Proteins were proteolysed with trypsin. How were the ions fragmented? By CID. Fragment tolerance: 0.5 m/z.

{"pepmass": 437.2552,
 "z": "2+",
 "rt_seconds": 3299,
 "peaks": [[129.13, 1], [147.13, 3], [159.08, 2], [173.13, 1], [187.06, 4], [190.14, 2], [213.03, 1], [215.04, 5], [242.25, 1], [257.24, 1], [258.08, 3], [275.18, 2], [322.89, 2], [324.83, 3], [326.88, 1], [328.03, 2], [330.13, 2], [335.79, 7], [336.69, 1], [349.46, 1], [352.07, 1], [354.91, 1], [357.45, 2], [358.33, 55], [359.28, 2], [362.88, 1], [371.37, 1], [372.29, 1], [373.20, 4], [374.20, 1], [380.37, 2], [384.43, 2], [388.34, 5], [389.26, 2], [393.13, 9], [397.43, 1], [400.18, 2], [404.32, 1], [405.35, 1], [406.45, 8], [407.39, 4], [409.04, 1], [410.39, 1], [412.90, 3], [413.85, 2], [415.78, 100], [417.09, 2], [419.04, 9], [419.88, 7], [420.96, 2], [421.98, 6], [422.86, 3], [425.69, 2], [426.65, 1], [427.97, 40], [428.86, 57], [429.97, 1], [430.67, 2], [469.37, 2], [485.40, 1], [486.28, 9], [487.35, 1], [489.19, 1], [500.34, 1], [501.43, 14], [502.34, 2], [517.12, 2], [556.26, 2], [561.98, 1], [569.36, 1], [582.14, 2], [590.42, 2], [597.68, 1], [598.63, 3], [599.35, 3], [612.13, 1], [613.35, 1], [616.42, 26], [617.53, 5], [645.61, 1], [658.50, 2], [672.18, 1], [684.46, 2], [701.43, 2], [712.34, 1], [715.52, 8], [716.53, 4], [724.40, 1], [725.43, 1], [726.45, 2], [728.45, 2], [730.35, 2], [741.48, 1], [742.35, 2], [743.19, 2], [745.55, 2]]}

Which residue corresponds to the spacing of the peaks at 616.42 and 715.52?
The gap is 99.10, which matches valine (V), residue mass 99.07.

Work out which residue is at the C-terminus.
Lysine [K].

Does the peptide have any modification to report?
Yes, specifically carbamylation on the N-terminus.

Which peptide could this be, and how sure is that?
[Carbamyl]-DVDLLKK
Confidence in the match: 0.85

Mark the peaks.
147.13: y1
275.18: y2
388.34: y3
501.43: y4
616.42: y5
715.52: y6
358.33: y6^2+
159.08: b1
258.08: b2
373.20: b3
486.28: b4
599.35: b5
427.97: precursor-H2O^2+
374.20: b3 isotope
487.35: b4 isotope
502.34: y4 isotope
617.53: y5 isotope
716.53: y6 isotope

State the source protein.
Small ribosomal subunit protein bS18 (rpsR, P21475), residues 30 to 36.

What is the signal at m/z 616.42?
Peak at m/z 616.42, assigned y5: the last 5 residues (DLLKK), charge 1+.